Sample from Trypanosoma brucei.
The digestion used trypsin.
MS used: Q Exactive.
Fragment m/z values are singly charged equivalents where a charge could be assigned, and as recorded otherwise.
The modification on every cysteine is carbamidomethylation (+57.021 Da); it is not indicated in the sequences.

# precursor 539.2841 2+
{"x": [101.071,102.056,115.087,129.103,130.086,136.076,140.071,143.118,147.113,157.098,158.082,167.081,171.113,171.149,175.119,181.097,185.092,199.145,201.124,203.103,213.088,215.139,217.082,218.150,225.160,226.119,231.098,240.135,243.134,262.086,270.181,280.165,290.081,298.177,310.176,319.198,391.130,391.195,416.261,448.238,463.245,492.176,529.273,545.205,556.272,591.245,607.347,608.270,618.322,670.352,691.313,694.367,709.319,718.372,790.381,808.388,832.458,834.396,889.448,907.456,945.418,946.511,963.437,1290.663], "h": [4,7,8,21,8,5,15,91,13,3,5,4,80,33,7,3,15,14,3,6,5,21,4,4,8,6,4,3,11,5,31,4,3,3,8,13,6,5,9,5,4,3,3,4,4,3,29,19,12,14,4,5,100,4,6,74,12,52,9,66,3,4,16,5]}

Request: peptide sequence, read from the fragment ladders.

The precursor has m/z 539.2841 and charge 2+, which gives a neutral mass of 1076.554 Da.

y fragments, read from the C-terminus, starting with one water and one proton (19.018):
y1 147.113: +128.095 = K
y2 218.150: +71.037 = A
y3 319.198: +101.048 = T
y4 448.238: +129.040 = E
y5 608.270: +160.032 = C(+57.02)
y6 709.319: +101.049 = T
y7 808.388: +99.069 = V
y8 907.456: +99.068 = V
Going from the last y ion to the whole peptide (MH+): 170.10 = perhaps A + V, or G + L/I (order unknown)

From the N-terminus, the b series, with one proton (1.007) as its origin:
b2 171.113: +170.106 = perhaps A + V, or G + L/I (order unknown)
b3 270.181: +99.068 = V

Result: [gap 170.106]VVTCETAK, incomplete where a mass is shown.

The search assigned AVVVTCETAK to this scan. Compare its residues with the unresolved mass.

The gap of 170.106 is AV, calculated 170.106.
The whole peptide comes to 1076.554 Da, against 1076.554 measured.

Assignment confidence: 99%
Peak identities: 709.319 [y6], 143.118 [a2], 171.113 [b2], 808.388 [y7], 907.456 [y8], 171.149 [int(VV-CO)], 270.181 [b3], 129.103 [y1-H2O], 608.270 [y5], 199.145 [int(VV)], 147.113 [y1], 319.198 [y3], 889.448 [y8-H2O], 130.086 [y1-NH3], 102.056 [imm(E)], 790.381 [y7-H2O], 391.130 [int(TCE)], 203.103 [int(ET-CO)], 213.088 [int(ET-H2O)], 448.238 [y4], 262.086 [int(TC)], 691.313 [y6-H2O], 218.150 [y2], 231.098 [int(ET)], 492.176 [int(TCET)], 201.124 [y2-NH3], 290.081 [int(CE)], 591.245 [y5-NH3]